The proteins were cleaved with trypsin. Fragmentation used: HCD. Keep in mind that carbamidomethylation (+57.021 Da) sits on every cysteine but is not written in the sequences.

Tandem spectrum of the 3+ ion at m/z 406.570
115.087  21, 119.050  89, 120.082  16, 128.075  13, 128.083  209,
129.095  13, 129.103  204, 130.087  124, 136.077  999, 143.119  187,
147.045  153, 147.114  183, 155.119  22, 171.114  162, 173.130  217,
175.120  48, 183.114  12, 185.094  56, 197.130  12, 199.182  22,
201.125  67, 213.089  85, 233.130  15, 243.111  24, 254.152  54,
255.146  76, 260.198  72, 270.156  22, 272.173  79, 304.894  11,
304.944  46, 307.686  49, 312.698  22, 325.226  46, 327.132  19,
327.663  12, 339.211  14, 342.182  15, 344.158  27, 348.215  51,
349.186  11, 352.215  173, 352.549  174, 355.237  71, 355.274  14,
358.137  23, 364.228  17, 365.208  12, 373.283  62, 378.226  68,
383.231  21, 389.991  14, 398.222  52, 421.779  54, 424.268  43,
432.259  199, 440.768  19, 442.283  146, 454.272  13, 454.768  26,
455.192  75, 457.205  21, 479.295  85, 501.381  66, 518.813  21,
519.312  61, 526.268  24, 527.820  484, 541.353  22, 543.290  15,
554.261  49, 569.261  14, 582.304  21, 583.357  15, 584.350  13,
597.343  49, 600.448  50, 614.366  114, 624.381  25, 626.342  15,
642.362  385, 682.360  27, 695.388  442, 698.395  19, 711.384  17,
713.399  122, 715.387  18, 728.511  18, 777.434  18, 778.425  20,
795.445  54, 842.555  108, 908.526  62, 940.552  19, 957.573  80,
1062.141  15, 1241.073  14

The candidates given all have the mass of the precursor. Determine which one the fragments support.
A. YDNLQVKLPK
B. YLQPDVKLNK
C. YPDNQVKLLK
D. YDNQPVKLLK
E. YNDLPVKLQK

C (YPDNQVKLLK).

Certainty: 0.99
Labelled peaks: 129.10: y1-H2O, 130.09: y1-NH3, 136.08: immonium Y, 147.11: y1, 233.13: a2, 243.11: b2-H2O, 260.20: y2, 327.13: PDN internal, 342.18: NQV internal, 352.22: y9 3+, 352.55: y9 3+ 13C, 355.27: y3-H2O, 358.14: b3-H2O, 373.28: y3, 421.78: y7 2+, 455.19: PDNQ internal, 457.21: DNQV internal, 479.30: y8 2+, 501.38: y4, 518.81: y9-H2O 2+, 519.31: y9-NH3 2+, 527.82: y9 2+, 554.26: PDNQV internal, 600.45: y5, 682.36: PDNQVK internal, 728.51: y6, 842.56: y7, 940.55: y8-NH3, 957.57: y8